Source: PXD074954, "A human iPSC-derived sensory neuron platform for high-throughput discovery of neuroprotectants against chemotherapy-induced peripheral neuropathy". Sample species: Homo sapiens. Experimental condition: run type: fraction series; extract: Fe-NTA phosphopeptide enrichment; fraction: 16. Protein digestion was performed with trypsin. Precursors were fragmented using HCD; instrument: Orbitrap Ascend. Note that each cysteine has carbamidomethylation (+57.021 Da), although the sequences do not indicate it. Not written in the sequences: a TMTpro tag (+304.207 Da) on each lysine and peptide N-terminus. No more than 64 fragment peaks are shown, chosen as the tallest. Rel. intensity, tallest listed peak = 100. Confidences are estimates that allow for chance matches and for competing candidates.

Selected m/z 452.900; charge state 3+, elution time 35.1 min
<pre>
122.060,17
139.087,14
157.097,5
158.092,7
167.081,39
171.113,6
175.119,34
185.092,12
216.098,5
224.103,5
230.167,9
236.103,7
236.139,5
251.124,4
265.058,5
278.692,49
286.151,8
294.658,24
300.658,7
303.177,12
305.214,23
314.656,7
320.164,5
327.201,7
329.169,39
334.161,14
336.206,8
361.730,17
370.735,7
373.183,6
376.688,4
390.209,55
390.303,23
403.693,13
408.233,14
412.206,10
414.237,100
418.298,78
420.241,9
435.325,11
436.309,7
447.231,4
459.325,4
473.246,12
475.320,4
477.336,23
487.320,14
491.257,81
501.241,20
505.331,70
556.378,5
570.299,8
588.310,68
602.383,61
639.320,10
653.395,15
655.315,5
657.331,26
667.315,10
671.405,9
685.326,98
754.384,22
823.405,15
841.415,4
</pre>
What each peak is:
175.119 → y1
303.177 → y2
390.209 → y3
491.257 → y4
588.310 → y5
294.658 → y5^2
418.298 → b1
505.331 → b2
602.383 → b3
158.092 → y1-NH3
286.151 → y2-NH3
373.183 → y3-NH3
473.246 → y4-H2O
570.299 → y5-H2O
657.331 → y6-H3PO4
329.169 → y6-H3PO4^2
754.384 → y7-H3PO4
841.415 → y8-H3PO4
487.320 → b2-H2O
671.405 → b4-H3PO4
390.303 → a1
477.336 → a2
420.241 → prec-H3PO4^3
157.097 → int(SP-CO)
167.081 → int(SP-H2O)
185.092 → int(SP)
216.098 → int(SQ)
265.058 → int(PS(ph))
305.214 → whole tag
Proposed sequence: LSPS(ph)PTSQR
Estimated probability: 99%
Modified residues: phosphorylation on S4 | Molecular formula: C48[13C]7H95N14[15N]2O21P | Explained intensity: 59% | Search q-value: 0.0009 | Protein's organism: Homo sapiens | Measured neutral mass: 1355.678 Da